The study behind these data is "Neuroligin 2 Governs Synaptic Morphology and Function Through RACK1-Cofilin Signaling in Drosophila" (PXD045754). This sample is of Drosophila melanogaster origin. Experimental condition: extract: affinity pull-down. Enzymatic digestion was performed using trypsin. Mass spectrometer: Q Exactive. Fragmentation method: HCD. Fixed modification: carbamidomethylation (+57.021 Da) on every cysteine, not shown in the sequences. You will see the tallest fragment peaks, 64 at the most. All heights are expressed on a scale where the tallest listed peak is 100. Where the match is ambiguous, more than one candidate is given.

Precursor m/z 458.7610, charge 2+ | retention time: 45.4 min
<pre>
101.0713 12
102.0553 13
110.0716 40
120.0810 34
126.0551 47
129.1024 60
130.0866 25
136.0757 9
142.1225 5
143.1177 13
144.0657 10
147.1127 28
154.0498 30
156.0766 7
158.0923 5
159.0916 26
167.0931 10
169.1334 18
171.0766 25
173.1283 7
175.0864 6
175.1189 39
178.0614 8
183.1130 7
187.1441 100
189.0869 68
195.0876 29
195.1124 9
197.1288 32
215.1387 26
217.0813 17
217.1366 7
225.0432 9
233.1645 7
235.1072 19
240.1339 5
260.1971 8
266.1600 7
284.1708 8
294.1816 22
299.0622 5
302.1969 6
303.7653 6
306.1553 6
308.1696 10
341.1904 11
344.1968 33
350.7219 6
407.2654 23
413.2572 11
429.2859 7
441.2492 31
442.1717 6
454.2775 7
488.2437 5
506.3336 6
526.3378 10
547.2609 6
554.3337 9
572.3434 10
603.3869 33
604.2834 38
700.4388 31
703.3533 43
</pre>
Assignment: SEPPVFLK
Conf.: 0.99
Alternatives: nothing close
Mods: none
Error: +1.0 ppm
Intensity explained: 37%
Species: Drosophila melanogaster
Assigned peaks:
102.0553 Imm-E
120.0810 Imm-F
129.1024 y1-H2O
130.0866 y1-NH3
147.1127 y1
189.0869 a2
217.0813 b2
260.1971 y2
294.1816 PPV internal
302.1969 y5++
344.1968 PVF internal
350.7219 y6++
407.2654 y3
441.2492 PPVF internal
506.3336 y4
554.3337 PPVFL internal
603.3869 y5
700.4388 y6